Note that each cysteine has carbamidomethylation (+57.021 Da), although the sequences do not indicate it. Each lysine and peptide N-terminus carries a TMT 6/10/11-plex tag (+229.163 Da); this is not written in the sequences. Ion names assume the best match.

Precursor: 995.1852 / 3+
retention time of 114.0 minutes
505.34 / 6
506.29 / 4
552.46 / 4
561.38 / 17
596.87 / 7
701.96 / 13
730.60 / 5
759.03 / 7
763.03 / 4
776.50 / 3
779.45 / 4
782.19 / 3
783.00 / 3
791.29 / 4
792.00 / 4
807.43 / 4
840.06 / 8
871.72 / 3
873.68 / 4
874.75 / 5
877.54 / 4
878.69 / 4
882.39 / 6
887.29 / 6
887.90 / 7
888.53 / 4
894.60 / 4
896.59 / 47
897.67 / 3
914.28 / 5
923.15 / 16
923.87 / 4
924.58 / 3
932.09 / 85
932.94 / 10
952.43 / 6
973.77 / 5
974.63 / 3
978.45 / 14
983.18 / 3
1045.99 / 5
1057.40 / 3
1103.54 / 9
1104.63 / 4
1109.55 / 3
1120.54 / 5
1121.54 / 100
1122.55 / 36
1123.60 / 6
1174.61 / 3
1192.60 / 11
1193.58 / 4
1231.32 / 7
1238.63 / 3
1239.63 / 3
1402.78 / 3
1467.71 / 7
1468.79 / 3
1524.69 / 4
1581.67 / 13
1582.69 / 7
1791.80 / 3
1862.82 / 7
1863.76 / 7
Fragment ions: 505.34 y(2) +EK, 776.50 y(5) +GTI, 877.54 y(6) +T, 1121.54 y(8) +PM[+15.9949], 561.38 y(8)^2, 1192.60 y(9) +A, 596.87 y(9)^2, 1402.78 y(11) +PL, 701.96 y(11)^2, 730.60 y(12)^2 +G, 759.03 y(13)^2 +G, 807.43 b(5), 1109.55 b(8) +SSQ, 1238.63 b(9) +E, 1467.71 b(11) +TQ, 1524.69 b(12) +G, 763.03 b(12)^2, 1581.67 b(13) +G, 791.29 b(13)^2, 840.06 b(14)^2 +P, 1791.80 b(15) +L, 896.59 b(15)^2, 1862.82 b(16) +A, 932.09 b(16)^2, 1103.54 y(8)-H2O, 923.15 b(16)-H2O^2, 779.45 a(5), 1122.55 y(8) 13C, 1193.58 y(9) 13C, 1468.79 b(11) 13C, 1582.69 b(13) 13C, 1863.76 b(16) 13C
Potential peptides:
1. YLS[+27.9949]SVSSQETQGGPLAPM[+15.9949]TGTIEK (35%)
2. YLSS[+27.9949]VSSQETQGGPLAPM[+15.9949]TGTIEK (35%)
3. YLSSVS[+27.9949]SQETQGGPLAPM[+15.9949]TGTIEK (15%)
4. something else (15%)
Localization is not certain.
Source protein: Methylcrotonoyl-CoA carboxylase subunit alpha, mitochondrial (MCCC1, Q96RQ3)
Location: 636-659
Protein's organism: Homo sapiens
Neutral mass: 2982.534 Da

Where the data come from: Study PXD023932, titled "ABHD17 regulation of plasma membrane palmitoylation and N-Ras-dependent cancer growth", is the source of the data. Sample organism: Homo sapiens. Sample conditions: strain: OCI-AML3; material: cells. The digest was prepared with trypsin. Fragmented by CID. Fragment masses are of low resolution, good to about 0.5 m/z.